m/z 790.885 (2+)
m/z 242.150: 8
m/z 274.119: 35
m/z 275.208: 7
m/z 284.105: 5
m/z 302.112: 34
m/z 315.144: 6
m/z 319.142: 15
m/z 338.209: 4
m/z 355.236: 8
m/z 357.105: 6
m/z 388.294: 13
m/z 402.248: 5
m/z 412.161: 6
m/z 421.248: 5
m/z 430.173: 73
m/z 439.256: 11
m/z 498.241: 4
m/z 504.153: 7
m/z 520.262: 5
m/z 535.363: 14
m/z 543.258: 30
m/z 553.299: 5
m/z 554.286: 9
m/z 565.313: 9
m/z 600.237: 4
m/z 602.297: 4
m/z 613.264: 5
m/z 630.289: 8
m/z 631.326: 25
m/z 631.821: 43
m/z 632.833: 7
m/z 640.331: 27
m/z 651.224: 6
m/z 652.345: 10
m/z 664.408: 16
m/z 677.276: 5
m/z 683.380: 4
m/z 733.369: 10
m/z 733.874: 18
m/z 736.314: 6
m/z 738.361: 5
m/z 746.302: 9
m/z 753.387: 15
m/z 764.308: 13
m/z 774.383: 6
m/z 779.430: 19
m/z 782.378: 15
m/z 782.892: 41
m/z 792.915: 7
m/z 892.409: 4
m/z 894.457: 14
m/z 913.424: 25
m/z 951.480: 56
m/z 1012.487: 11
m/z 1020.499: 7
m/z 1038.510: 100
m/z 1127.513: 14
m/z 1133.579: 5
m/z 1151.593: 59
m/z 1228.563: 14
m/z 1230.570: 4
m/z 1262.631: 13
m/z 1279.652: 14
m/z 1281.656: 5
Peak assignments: 275.208 y2+, 388.294 y3+, 535.363 y4+, 664.408 y5+, 779.430 y6+, 894.457 y7+, 951.480 y8+, 1038.510 y9+, 1151.593 y10+, 1279.652 y11+, 640.331 y11++, 733.369 y12++, 302.112 b2+, 430.173 b3+, 543.258 b4+, 630.289 b5+, 1020.499 y9-H2O+, 1133.579 y10-H2O+, 1262.631 y11-NH3+, 631.326 y11-H2O++, 631.821 y11-NH3++, 284.105 b2-H2O+, 412.161 b3-H2O+, 613.264 b5-NH3+, 274.119 a2+, 602.297 a5+, 782.378 precursor-NH3++, 242.150 int(QL), 315.144 int(WQ), 733.874 y12++ 13C
Shortlist:
  DWQLSGDDEFLKK (99%)
Modifications: none
Elemental formula: C71H105N17O24
Intensity explained: 69%
Bond coverage: 11 of 12
Measured neutral mass: 1579.755 Da

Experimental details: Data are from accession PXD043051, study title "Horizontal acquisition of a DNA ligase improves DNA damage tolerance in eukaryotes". The sample derives from Adineta vaga. The sample: material: whole animal soluble protein extract. Enzymatic digestion was performed using trypsin. Spectrometer: timsTOF Pro.